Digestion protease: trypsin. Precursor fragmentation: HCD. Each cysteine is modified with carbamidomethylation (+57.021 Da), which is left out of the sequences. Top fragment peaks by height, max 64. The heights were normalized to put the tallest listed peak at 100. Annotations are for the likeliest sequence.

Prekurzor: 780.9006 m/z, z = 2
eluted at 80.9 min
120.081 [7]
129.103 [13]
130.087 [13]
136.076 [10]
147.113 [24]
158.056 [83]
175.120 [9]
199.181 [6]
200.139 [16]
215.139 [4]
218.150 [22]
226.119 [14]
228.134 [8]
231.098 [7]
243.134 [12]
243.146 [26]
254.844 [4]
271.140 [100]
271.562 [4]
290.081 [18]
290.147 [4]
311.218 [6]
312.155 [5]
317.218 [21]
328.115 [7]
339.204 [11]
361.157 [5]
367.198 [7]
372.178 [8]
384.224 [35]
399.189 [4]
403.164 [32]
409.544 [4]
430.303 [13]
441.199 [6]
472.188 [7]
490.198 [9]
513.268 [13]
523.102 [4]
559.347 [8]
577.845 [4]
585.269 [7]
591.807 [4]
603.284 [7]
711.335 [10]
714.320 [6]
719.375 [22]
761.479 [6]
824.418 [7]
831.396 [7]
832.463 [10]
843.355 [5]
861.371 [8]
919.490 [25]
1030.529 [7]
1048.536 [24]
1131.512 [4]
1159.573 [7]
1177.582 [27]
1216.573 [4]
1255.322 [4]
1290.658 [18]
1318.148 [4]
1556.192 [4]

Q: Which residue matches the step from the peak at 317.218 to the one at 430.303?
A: The match is leucine or isoleucine (L/I): gap 113.085, residue mass 113.084.

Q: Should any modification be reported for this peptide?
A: Yes; carbamylation on the N-terminus.

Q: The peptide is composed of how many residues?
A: 13 residues.

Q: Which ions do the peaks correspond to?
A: 129.103 y1-H2O | 130.087 y1-NH3 | 147.113 y1 | 158.056 b1 | 200.139 y2-H2O | 215.139 internal LE-CO | 218.150 y2 | 243.134 internal LE | 243.146 a2 | 271.140 b2 | 290.081 internal CE | 317.218 y3 | 361.157 internal SLC | 367.198 b3-NH3 | 372.178 internal LEE | 384.224 b3 | 403.164 internal LCE | 430.303 y4 | 490.198 internal ESLC | 513.268 b4 | 559.347 y5 | 711.335 b6-H2O | 719.375 y6 | 824.418 b7-H2O | 832.463 y7 | 919.490 y8 | 1030.529 y9-H2O | 1048.536 y9 | 1131.512 b9 | 1159.573 y10-H2O | 1177.582 y10 | 1290.658 y11

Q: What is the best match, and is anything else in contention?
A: [+43.0058]-NILEESLCELVAK (confident, 99%)

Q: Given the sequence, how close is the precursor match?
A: Calculated m/z: 780.9005; error: +0.1 ppm.

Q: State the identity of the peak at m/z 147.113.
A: m/z 147.113: y1, the last residue (K), charge 1+.

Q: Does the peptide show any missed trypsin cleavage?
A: The peptide contains none.